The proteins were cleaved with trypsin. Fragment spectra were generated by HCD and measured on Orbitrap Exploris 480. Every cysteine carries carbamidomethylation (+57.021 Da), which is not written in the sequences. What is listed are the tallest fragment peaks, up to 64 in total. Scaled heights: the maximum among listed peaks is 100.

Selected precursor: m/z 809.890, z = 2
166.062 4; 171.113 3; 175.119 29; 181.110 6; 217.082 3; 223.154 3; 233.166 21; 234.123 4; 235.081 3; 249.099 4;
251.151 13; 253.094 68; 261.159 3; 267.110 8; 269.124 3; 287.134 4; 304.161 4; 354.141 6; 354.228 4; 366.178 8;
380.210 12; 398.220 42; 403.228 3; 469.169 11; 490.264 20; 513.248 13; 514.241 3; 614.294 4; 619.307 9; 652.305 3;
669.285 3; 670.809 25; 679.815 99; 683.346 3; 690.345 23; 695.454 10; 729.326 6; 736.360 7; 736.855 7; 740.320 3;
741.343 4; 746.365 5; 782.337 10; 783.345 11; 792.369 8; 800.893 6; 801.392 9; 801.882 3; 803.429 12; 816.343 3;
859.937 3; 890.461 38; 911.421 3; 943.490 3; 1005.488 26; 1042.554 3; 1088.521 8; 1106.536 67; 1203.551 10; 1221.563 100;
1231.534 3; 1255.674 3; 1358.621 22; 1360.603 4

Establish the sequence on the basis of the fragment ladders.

Precursor (2+) at m/z 809.890: neutral mass 1617.765 Da.

The y series is read from the C-terminus and starts from water plus a proton (19.018):
y1 175.119: +156.101 = R
y2 304.161: +129.042 = E
y3 403.228: +99.067 = V
y4 490.264: +87.036 = S
y5 619.307: +129.043 = E
y6 690.345: +71.038 = A
y7 803.429: +113.084 = L/I
y8 890.461: +87.032 = S
y9 1005.488: +115.027 = D
y10 1106.536: +101.048 = T
y11 1221.563: +115.027 = D
y12 1358.621: +137.058 = H
From: last y ion; to: whole peptide (MH+); difference: 260.15 = a mass that would fit F + L/I

Start at 1.007 (a proton) and follow the b series from the N-terminus:
b2 261.159: +260.152 = a mass that would fit F + L/I
b3 398.220: +137.061 = H
b4 513.248: +115.028 = D
b5 614.294: +101.046 = T
b6 729.326: +115.032 = D

So far the sequence reads (260.152 Da)HDTDSLAESVER, with masses in place of the unread parts. Each L may be isoleucine.

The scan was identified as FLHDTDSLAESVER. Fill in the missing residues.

- FL: calculated 260.152, observed 260.152
The whole peptide comes to 1617.763 Da, against 1617.765 measured.

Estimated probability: 99%
Assigned peaks: 1221.563 y11 | 679.815 y12^2 | 253.094 int(HD) | 1106.536 y10 | 398.220 b3 | 890.461 y8 | 175.119 y1 | 1005.488 y9 | 670.809 y12-18^2 | 690.345 y6 | 1358.621 y12 | 233.166 a2 | 490.264 y4 | 513.248 b4 | 251.151 int(LH) | 380.210 b3-18 | 803.429 y7 | 469.169 int(HDTD) | 1203.551 y11-18 | 619.307 y5 | 801.392 precursor-18^2+i | 1088.521 y10-18 | 366.178 int(LHD) | 736.360 y13^2 | 800.893 precursor-18^2 | 354.141 int(HDT) | 729.326 b6 | 304.161 y2 | 614.294 b5 | 287.134 y2-17 | 261.159 b2 | 911.421 b8-18 | 403.228 y3 | 223.154 int(LH-28) | 217.082 int(DT)